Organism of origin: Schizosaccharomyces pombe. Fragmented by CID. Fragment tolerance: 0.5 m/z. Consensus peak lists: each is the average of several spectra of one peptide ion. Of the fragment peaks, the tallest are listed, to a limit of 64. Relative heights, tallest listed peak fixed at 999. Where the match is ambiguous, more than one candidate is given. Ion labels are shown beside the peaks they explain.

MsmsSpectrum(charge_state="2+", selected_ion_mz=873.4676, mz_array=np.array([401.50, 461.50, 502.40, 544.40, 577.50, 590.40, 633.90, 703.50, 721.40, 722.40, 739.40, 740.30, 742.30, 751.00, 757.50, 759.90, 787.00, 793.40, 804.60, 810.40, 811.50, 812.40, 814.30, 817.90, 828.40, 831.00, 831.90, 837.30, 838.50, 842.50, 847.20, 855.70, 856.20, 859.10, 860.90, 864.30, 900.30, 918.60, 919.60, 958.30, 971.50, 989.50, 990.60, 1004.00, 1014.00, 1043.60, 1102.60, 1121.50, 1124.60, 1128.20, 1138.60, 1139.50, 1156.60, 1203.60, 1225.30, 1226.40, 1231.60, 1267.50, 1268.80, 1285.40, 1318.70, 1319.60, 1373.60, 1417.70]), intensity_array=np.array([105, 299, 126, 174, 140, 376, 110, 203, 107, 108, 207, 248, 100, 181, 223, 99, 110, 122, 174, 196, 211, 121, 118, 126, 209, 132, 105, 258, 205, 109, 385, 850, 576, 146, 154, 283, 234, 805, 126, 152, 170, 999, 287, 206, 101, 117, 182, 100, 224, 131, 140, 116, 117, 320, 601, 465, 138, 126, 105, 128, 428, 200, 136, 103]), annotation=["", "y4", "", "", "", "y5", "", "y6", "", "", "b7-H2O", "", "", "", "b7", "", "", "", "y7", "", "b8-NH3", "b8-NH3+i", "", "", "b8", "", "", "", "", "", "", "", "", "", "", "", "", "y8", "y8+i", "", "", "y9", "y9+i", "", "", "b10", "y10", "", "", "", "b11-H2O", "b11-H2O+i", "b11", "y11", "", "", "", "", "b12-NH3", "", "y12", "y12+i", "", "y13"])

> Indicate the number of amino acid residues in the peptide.
A total of 16 residues.

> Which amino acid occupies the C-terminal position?
Residue: lysine (K).

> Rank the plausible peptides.
INTVDTLANTLESNLK - 99%

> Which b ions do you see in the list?
b7, b8, b10 and b11.

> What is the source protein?
Uncharacterized protein C20H4.08 (SPAC20H4.08, Q7LKV1), residues 8 to 23.